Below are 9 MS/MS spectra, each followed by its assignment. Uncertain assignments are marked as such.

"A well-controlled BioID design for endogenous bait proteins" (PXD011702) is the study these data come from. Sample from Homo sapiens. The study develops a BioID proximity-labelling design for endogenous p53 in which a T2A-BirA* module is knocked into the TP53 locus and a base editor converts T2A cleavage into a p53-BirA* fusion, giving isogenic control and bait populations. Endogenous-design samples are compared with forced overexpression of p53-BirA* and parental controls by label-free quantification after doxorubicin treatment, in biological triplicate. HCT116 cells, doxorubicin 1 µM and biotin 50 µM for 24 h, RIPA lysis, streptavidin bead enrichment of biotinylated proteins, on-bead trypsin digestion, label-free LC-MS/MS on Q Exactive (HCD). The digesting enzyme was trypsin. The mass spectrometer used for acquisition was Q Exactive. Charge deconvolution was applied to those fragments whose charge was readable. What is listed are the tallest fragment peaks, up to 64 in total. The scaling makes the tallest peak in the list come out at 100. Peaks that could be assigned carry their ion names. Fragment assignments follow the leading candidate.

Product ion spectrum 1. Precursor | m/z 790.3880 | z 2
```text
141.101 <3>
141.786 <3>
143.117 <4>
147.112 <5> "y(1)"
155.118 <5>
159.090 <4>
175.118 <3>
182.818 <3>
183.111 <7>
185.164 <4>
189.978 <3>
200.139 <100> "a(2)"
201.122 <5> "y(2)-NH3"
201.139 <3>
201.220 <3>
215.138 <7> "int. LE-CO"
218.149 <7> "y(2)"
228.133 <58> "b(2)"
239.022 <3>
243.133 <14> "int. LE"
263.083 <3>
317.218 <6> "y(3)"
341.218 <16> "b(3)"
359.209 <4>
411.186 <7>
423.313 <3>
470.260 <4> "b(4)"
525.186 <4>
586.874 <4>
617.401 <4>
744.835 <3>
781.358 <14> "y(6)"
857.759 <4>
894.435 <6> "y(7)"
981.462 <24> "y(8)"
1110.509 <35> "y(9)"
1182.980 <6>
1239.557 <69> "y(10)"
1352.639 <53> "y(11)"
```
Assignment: NILEESLC[Cysteinyl]ELVAK (85%)
Modified residues: cysteinylation on C8; Monoisotopic mass: 1578.7633 Da; Precursor mass error: -1.2 ppm; Backbone bonds with an ion: 9 of 12; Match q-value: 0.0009; Species: Homo sapiens

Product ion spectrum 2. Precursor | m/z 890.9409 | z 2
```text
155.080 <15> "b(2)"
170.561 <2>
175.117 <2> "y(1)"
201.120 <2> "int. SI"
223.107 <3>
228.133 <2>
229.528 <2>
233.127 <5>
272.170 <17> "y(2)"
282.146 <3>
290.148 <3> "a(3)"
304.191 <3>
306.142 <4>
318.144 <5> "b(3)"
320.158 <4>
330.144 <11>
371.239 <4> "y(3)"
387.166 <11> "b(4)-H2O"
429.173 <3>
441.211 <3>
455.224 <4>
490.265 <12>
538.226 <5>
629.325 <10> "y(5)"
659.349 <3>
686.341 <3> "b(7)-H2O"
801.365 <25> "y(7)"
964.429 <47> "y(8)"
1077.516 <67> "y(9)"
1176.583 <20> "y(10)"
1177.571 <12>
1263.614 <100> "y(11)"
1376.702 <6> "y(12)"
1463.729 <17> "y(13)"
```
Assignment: GPYSISVLYGDEEVPR (99%)
Modified residues: none; Monoisotopic mass: 1779.8679 Da; Precursor mass error: -0.4 ppm; Backbone bonds with an ion: 12 of 15; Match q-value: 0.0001; Species: Homo sapiens

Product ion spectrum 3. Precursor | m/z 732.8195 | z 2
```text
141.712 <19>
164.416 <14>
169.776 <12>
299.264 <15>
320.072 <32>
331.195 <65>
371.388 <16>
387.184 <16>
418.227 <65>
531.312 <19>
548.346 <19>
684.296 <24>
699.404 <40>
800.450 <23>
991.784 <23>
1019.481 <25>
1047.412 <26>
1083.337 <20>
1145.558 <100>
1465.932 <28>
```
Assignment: no confident match

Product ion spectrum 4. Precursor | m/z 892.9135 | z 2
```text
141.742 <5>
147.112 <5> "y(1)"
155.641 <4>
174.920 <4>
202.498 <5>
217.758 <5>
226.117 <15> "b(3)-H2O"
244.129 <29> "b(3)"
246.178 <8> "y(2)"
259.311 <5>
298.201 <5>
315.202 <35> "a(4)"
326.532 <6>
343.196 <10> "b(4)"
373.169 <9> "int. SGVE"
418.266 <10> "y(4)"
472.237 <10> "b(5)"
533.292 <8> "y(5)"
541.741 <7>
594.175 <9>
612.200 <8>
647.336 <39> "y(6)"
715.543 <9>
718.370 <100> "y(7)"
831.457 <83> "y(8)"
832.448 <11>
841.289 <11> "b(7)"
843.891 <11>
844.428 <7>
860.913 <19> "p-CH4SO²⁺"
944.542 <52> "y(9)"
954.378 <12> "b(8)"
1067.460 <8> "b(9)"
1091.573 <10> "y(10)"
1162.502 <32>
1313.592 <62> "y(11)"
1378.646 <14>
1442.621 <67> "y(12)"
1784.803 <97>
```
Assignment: VSGVEC[Cysteinyl]M[Oxidation]IIANDATVK (90%)
Modified residues: cysteinylation on C6 and oxidation on M7; Monoisotopic mass: 1783.8154 Da; Precursor mass error: -1.7 ppm; Backbone bonds with an ion: 12 of 15; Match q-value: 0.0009; Species: Homo sapiens

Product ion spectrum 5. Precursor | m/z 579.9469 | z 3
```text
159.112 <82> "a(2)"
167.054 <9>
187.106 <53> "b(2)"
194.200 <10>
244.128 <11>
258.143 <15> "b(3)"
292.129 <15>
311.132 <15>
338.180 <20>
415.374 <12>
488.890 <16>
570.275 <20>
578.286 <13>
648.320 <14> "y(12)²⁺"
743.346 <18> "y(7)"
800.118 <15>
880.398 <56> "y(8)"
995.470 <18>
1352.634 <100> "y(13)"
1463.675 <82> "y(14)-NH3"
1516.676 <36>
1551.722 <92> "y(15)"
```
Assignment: SVAQGTTNVHSSEHAGR (85%)
Modified residues: none; Monoisotopic mass: 1736.8190 Da; Precursor mass error: -0.1 ppm; Backbone bonds with an ion: 6 of 16; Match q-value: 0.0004; Species: Homo sapiens

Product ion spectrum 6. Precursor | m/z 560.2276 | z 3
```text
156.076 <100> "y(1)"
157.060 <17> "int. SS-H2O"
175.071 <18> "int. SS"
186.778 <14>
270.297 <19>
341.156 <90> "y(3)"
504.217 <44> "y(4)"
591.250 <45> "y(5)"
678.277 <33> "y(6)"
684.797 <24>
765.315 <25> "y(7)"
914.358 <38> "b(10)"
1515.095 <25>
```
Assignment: GEQHGSSSGSSSSYGQH (90%)
Modified residues: none; Monoisotopic mass: 1677.6615 Da; Precursor mass error: -0.3 ppm; Backbone bonds with an ion: 6 of 16; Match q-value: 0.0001; Species: Homo sapiens

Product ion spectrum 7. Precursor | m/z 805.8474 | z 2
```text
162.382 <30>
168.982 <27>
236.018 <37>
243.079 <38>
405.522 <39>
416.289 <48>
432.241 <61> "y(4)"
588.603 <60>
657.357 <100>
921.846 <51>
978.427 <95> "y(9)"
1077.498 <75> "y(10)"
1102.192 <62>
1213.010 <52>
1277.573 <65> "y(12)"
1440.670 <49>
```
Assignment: M[Oxidation]ADEAVC[Cysteinyl]VGPAPTSK (40%)

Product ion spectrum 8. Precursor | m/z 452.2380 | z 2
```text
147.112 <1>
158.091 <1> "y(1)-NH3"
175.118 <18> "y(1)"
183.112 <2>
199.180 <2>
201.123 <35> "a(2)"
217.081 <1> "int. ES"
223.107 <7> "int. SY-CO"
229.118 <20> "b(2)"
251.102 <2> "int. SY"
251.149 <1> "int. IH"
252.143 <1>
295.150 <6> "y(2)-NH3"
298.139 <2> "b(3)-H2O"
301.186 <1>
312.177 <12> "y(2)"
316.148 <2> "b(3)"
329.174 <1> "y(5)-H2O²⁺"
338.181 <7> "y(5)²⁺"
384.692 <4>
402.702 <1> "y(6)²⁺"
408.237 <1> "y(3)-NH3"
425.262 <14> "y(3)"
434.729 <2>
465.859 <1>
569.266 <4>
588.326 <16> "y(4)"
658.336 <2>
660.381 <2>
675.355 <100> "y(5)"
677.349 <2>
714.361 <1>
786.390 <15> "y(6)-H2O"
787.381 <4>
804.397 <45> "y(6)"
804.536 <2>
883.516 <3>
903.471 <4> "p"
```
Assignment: VESYIHR (99%)
Modified residues: none; Monoisotopic mass: 902.4610 Da; Precursor mass error: +0.5 ppm; Backbone bonds with an ion: 6 of 6; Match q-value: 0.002

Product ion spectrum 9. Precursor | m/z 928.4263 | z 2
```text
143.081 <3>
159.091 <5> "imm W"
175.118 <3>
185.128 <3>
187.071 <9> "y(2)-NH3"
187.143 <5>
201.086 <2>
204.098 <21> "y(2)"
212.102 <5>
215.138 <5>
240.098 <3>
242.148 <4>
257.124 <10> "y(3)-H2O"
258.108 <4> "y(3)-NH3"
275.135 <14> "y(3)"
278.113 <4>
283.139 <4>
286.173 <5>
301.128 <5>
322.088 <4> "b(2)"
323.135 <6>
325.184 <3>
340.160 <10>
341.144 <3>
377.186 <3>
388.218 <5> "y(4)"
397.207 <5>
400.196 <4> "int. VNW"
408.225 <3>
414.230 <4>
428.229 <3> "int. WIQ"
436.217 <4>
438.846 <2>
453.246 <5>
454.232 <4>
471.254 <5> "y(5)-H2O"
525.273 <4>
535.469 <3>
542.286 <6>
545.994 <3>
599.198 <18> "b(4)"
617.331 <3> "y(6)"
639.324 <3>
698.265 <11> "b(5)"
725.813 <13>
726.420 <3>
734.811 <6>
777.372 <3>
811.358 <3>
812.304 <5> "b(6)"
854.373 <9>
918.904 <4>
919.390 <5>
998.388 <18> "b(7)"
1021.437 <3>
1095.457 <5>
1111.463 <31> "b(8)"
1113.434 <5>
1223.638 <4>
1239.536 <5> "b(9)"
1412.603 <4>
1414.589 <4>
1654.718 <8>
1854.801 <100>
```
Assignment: VC[Cysteinyl]NYVNWIQQTIAAN (90%)
Modified residues: cysteinylation on C2; Monoisotopic mass: 1854.8393 Da; Precursor mass error: -0.7 ppm; Backbone bonds with an ion: 10 of 14; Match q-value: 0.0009; Species: Sus scrofa